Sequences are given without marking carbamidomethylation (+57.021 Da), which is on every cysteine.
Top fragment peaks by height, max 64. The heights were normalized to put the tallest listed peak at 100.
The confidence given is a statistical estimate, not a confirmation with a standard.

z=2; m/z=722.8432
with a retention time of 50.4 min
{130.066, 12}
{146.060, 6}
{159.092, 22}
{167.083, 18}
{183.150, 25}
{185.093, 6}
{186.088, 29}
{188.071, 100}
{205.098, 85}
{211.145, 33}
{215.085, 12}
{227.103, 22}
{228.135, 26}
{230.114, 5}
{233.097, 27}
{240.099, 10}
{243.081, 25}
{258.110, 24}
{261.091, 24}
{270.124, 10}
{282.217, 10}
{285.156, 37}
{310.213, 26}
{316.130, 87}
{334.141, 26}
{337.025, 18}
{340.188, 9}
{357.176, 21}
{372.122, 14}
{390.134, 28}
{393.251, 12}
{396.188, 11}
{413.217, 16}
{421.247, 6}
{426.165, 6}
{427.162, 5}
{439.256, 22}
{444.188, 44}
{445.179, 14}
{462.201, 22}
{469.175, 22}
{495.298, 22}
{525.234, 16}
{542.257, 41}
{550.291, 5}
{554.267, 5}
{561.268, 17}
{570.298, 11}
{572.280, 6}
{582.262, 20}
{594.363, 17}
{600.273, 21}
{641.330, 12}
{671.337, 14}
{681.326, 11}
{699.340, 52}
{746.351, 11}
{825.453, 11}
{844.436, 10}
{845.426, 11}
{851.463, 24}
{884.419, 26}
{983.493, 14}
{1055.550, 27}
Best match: EMEPLVGQVQEW (0.99)
Error: +1.0 ppm | Intensity explained: 71% | Bond coverage: 8 of 11 | From protein: Bcl-2-like protein 2 (BCL2L2, Q92843) | Protein positions: 114-125 | Taxon: Homo sapiens | Measured neutral mass: 1443.672 Da | Residues whose order the peaks leave open: E1-M2, P4-L5, G7-Q8
Assigned peaks:
{130.066, 12} ?
{146.060, 6} ?
{159.092, 22} W immonium
{167.083, 18} ?
{183.150, 25} internal PL-CO
{185.093, 6} ?
{186.088, 29} internal GQ
{188.071, 100} ?
{205.098, 85} y1
{211.145, 33} internal PL
{215.085, 12} ?
{227.103, 22} internal EP
{228.135, 26} internal QV
{230.114, 5} internal QE-CO
{233.097, 27} a2
{240.099, 10} internal QE-H2O
{243.081, 25} b2-H2O
{258.110, 24} internal QE
{261.091, 24} b2
{270.124, 10} ?
{282.217, 10} ?
{285.156, 37} internal VGQ
{310.213, 26} internal PLV
{316.130, 87} y2-H2O
{334.141, 26} y2
{337.025, 18} ?
{340.188, 9} internal EPL
{357.176, 21} internal VQE
{372.122, 14} b3-H2O
{390.134, 28} b3
{393.251, 12} ?
{396.188, 11} ?
{413.217, 16} internal GQVQ
{421.247, 6} ?
{426.165, 6} ?
{427.162, 5} ?
{439.256, 22} internal EPLV
{444.188, 44} y3-H2O
{445.179, 14} ?
{462.201, 22} y3
{469.175, 22} b4-H2O
{495.298, 22} internal PLVGQ
{525.234, 16} ?
{542.257, 41} ?
{550.291, 5} ?
{554.267, 5} ?
{561.268, 17} y4
{570.298, 11} ?
{572.280, 6} a5
{582.262, 20} b5-H2O
{594.363, 17} internal PLVGQV
{600.273, 21} b5
{641.330, 12} ?
{671.337, 14} ?
{681.326, 11} b6-H2O
{699.340, 52} b6
{746.351, 11} y6
{825.453, 11} ?
{844.436, 10} ?
{845.426, 11} y7
{851.463, 24} ?
{884.419, 26} b8
{983.493, 14} b9
{1055.550, 27} y9

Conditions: Organism(s): Homo sapiens. The technique used to fragment the peptides was HCD.